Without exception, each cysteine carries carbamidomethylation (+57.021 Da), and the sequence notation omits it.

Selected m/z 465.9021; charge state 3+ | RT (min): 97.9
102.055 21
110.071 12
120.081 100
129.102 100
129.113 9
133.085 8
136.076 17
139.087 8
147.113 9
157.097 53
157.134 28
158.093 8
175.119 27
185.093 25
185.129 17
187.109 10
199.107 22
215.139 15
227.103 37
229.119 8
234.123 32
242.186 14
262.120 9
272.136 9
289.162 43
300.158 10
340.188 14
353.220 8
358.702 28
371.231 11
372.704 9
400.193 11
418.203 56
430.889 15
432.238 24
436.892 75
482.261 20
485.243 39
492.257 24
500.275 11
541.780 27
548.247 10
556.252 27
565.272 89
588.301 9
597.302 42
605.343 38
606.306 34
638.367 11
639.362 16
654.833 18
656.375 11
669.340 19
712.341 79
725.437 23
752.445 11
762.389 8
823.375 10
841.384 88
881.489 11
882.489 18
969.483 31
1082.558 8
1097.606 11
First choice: SPELKEFFENR (prob. 99%)
Molecular formula: C63H94N16O20 | Calculated monoisotopic mass: 1394.6830 Da | Mass error: +1.0 ppm | Explained intensity: 63% | Bonds covered: 10 of 10 | Protein match: Mitochondrial inner membrane i-AAA protease supercomplex subunit MGR3 (MGR3, Q04472) | Position in protein: 242-252 | Protein's organism: Saccharomyces cerevisiae | Observed mass: 1394.684 Da
Assigned peaks:
mz,ion
102.055,immonium E
120.081,immonium F
129.113,immonium R
157.097,a2
158.093,y1-17
175.119,y1
185.093,b2
199.107,int(PE-28)
227.103,int(PE)
242.186,int(LK)
272.136,y2-17
289.162,y2
340.188,int(PEL)
353.220,int(ELK-18)
371.231,int(ELK)
400.193,y3-18
418.203,y3
436.892,y10^3
485.243,y7^2
500.275,int(ELKE)
541.780,y8^2
548.247,y4-17
565.272,y4
597.302,y9-18^2
606.306,y9^2
654.833,y10^2
712.341,y5
823.375,y6-18
841.384,y6
969.483,y7
1082.558,y8

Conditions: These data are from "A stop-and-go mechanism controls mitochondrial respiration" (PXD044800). The sample was sourced from Saccharomyces cerevisiae. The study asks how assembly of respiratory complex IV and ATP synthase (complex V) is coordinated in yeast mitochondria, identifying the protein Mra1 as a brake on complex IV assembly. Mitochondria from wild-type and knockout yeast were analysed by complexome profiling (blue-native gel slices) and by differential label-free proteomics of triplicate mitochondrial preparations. Sample conditions: material: mitochondria. The protease here was trypsin. Data acquired on Orbitrap Exploris 480.